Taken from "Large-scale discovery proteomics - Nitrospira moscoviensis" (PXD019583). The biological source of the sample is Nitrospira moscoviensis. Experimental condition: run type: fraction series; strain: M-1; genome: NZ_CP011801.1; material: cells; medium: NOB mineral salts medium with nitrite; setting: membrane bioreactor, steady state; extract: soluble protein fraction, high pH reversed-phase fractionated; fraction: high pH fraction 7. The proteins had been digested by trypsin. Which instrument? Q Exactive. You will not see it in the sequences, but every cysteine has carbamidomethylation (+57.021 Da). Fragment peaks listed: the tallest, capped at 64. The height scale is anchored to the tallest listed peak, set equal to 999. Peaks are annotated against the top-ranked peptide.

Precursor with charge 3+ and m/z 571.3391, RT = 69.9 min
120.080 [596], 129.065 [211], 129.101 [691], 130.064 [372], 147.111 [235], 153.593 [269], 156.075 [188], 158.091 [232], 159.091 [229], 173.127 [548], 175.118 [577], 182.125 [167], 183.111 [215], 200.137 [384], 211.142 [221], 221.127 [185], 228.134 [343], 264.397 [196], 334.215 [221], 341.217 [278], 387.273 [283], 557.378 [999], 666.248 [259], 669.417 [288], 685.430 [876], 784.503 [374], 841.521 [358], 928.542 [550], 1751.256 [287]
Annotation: 158.091 -> y1-NH3 | 175.118 -> y1 | 200.137 -> a2 | 228.134 -> b2 | 341.217 -> b3 | 387.273 -> y3 | 557.378 -> y5 | 685.430 -> y6 | 784.503 -> y7 | 841.521 -> y8 | 928.542 -> y9
Candidates:
* QVLLTTQSGVQGIVLR [0.99]
Modifications: none
Molecular formula: C75H134N22O23
Explained intensity: 49%
Stretches of unproven order: Q1-V2, L4-Q7, G12-I13, V14-L15